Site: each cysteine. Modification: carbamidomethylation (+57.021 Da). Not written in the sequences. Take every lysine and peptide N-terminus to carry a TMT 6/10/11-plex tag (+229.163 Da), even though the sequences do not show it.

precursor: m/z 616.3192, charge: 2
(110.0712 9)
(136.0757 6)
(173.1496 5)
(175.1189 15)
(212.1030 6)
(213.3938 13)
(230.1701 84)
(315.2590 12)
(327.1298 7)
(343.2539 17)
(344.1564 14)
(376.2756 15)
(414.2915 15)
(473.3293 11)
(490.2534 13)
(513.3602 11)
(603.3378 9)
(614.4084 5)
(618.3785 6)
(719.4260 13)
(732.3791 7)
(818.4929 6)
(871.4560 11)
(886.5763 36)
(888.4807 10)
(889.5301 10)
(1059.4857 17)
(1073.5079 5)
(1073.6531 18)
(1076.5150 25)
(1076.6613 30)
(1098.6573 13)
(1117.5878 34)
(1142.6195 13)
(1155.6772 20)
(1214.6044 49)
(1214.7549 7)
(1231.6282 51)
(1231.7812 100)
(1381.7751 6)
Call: MELERPGGN
How sure: likely, 75%
Neutral mass: 1230.624 Da
Interpreted peaks: {"230.1701": "whole tag", "327.1298": "y4-NH3", "344.1564": "y4", "490.2534": "b2", "603.3378": "b3", "732.3791": "b4", "871.4560": "b5-NH3", "888.4807": "b5", "1231.6282": "prec"}

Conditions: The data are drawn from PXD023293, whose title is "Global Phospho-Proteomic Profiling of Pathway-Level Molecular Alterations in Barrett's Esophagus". The biological material was derived from Homo sapiens. The sample: material: esophageal biopsy; multiplexed: Barrett's esophagus, paired adjacent normal and non-Barrett's control biopsies. Protease for the digest: trypsin. MS instrument: Q Exactive HF-X. Multiply charged fragments may be listed at their singly charged m/z, since the data were charge-deconvoluted.